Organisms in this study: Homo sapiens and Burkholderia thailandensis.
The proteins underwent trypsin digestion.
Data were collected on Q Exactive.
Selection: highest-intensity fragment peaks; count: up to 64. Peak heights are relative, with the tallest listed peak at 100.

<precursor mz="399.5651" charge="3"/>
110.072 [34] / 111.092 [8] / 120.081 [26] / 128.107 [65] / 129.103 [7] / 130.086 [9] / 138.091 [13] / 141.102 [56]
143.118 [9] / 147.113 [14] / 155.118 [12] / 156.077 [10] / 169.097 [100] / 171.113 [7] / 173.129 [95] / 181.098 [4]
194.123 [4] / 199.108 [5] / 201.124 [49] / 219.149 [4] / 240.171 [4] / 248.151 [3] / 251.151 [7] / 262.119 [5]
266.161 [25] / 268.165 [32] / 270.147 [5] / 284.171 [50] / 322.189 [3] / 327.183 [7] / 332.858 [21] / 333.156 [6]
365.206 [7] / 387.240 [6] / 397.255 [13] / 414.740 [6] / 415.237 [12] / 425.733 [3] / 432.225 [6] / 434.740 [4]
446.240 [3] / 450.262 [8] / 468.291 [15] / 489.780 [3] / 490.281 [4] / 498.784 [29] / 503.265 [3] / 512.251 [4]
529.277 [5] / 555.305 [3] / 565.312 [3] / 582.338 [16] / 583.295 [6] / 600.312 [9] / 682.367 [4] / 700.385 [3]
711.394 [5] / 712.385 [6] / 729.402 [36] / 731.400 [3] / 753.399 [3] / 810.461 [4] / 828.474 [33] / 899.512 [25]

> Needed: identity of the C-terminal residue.
K, that is, lysine.

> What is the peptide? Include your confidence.
VTPAVFNAIHK, 0.99

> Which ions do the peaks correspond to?
y1 (147.113), y2 (284.171), y3 (397.255), y5 (582.338), y6++ (365.206), y7 (828.474), y7++ (414.740), y8 (899.512), y8++ (450.262), y9++ (498.784), y9+++ (332.858), b2 (201.124), b7 (729.402), y1-H2O (129.103), y1-NH3 (130.086), y2-H2O (266.161), y5-NH3 (565.312), y6-NH3 (712.385), b7-H2O (711.394), a2 (173.129), internal PA-CO (141.102), internal AV-CO (143.118), internal PA (169.097), internal AV (171.113), internal TP-H2O (181.098), internal TP (199.108), internal IH (251.151), internal FN (262.119), internal PAV (268.165), internal TPA (270.147), internal AIH (322.189), internal FNA (333.156), internal PAVF (415.237), internal AVFN (432.225), internal FNAI (446.240), internal PAVFN (529.277), internal PAVFNA (600.312), H immonium (110.072), F immonium (120.081)